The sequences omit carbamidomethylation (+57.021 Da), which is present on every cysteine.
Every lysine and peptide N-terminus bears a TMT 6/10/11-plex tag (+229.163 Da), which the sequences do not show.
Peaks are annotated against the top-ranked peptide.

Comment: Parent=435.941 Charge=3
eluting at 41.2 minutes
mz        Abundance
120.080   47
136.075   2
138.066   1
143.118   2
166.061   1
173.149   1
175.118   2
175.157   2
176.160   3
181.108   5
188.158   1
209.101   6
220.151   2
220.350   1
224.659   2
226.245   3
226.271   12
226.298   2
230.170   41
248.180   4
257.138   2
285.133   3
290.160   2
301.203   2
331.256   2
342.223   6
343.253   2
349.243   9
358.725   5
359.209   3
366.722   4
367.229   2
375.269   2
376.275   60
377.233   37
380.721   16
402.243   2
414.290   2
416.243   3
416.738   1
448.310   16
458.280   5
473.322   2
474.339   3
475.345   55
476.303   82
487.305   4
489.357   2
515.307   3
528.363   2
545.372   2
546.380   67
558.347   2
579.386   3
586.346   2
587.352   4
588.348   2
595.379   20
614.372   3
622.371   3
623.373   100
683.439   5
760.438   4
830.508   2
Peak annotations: Imm-F (120.080) | HA-CO internal (181.108) | HA internal (209.101) | cleaved tag (230.170) | FH-CO internal (257.138) | FH internal (285.133) | y4²⁺ (342.223) | a1 (349.243) | y1 (376.275) | b1 (377.233) | b4²⁺ (380.721) | b5²⁺ (416.243) | a2 (448.310) | y2 (475.345) | b2 (476.303) | y3 (546.380) | a3 (595.379) | b3 (623.373) | y4 (683.439) | b4 (760.438) | y5 (830.508)
Suggested sequence: FVFHAVK (confidence 99%)
Mods: only the fixed ones
Molecular formula: C59[13C]8H102N12[15N]2O12
Matched intensity: 84%
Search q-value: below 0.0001
Measured neutral mass: 1304.801 Da

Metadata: Species sampled: Homo sapiens. Conditions of this sample: strain: SaOS-2; material: osteosarcoma cells; tmt mix: MST4 overexpression and empty vector control, three replicates each. Digestion was done with trypsin. Acquisition: HCD on Orbitrap Fusion.